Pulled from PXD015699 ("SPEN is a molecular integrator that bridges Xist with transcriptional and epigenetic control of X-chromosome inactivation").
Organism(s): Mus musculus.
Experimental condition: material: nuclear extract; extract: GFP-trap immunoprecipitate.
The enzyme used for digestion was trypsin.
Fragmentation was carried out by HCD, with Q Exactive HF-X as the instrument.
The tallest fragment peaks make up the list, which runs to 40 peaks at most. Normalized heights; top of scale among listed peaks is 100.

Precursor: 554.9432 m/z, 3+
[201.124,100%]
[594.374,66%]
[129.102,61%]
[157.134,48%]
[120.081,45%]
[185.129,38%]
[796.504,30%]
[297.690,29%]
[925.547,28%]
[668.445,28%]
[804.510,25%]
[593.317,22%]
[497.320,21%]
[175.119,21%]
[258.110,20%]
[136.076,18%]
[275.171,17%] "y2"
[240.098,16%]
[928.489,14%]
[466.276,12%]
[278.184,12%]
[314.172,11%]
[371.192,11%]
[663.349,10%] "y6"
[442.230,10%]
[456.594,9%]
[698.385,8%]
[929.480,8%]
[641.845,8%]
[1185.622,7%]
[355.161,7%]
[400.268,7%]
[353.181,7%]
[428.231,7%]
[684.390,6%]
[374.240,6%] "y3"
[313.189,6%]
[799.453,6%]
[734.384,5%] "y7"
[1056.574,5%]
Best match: TSLWSPGAEAGTMVKQ - 0.90
Modified residues: none
Calculated mass: 1661.8083 Da
Error: -0.3 ppm
Cleavages seen: 4 of 15
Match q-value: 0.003
Protein: Dead end protein homolog 1 (Dnd1, Q6VY05)
Protein positions: 337-352
Species: Mus musculus
Residues whose order the peaks leave open: T1-E9, G11-M13, K15-Q16
Probable second peptide in the scan: ALEQLPLAVR/2 at m/z 555.34, with y1 175.119, b2 185.129, b3 314.172, b4 442.230, y6 668.445, y7 796.504, y8 925.547